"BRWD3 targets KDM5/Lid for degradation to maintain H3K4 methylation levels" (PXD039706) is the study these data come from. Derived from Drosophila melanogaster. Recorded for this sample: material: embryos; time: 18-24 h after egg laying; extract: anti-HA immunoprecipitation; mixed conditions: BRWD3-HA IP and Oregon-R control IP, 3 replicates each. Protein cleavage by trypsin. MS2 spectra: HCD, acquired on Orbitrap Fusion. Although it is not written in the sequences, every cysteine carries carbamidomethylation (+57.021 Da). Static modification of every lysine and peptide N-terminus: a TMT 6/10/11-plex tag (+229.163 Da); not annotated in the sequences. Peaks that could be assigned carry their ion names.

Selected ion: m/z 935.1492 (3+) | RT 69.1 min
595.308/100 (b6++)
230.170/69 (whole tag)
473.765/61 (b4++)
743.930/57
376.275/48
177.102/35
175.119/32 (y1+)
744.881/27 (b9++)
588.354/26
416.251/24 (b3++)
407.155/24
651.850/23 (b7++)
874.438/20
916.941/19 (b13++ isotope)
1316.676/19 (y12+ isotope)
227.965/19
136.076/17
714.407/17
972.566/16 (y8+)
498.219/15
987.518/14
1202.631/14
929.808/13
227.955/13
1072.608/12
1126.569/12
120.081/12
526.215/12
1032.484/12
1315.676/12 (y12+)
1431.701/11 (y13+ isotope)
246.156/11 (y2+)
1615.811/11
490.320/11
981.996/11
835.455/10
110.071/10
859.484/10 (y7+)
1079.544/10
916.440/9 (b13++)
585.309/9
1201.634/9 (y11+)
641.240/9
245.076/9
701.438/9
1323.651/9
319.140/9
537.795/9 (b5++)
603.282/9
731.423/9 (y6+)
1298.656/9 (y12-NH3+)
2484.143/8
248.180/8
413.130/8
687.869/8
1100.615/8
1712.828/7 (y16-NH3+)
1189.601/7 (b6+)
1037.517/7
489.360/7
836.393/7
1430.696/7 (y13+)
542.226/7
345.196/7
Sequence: EKDDQDLADNGGDLQQMILAR, probability 99%
Modifications: only the fixed ones
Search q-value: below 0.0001
Species: Drosophila melanogaster
Order not shown by the fragments: E1-D3, G11-D13, Q16-L19